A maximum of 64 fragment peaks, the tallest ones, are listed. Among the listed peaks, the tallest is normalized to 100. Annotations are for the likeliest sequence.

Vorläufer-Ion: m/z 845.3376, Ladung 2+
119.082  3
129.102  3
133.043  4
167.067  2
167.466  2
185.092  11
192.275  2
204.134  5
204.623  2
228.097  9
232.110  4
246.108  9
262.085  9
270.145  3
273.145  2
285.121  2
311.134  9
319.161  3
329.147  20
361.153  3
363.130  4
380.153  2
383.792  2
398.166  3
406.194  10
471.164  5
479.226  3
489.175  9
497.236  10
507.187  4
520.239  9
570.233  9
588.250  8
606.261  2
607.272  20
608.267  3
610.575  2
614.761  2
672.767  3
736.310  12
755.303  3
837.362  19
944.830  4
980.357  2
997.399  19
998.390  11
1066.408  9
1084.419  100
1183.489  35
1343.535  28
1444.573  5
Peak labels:
319.16,y2+ +D(cam)K
406.19,y3+ +S
520.24,y4+ +N
607.27,y5+ +S
736.31,y6+ +E
837.36,y7+ +T
997.40,y8+ +C(cam)
1084.42,y9+ +S
1183.49,y10+ +V
1343.54,y11+ +C(cam)
1444.57,y12+ +T
246.11,b3+ +SGT
507.19,b5+ +TC(cam)
606.26,b6+ +V
129.10,y1-H2O+
980.36,y8-NH3+
1066.41,y9-H2O+
228.10,b3-H2O+
329.15,b4-H2O+
489.18,b5-H2O+
588.25,b6-H2O+
262.09,int. TC(cam)
361.15,int. TC(cam)V
133.04,C(cam) immonium
Match: SGTTC(cam)VSC(cam)TESNSD(cam)K
Estimated probability: 0.70
Not ruled out: none close
Observed mass: 1688.661 Da

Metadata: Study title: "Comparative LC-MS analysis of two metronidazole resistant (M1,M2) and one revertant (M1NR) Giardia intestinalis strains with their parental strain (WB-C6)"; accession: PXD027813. The sample derives from Giardia lamblia ATCC 50803. Trophozoites grown to 80% confluence in TYI-S-33, PBS-washed pellets lysed in octyl glucopyranoside/6 M urea, reduced, alkylated, on-filter trypsin digest; label-free 150 min C18 reversed-phase gradient on Q Exactive Plus Orbitrap. Sample conditions: material: trophozoite cells; medium: TYI-S-33; strain: WB-C6; genotype: parental, metronidazole sensitive. Protein cleavage by trypsin. The fragmentation method was HCD, and the measurements were made on Q Exactive Plus.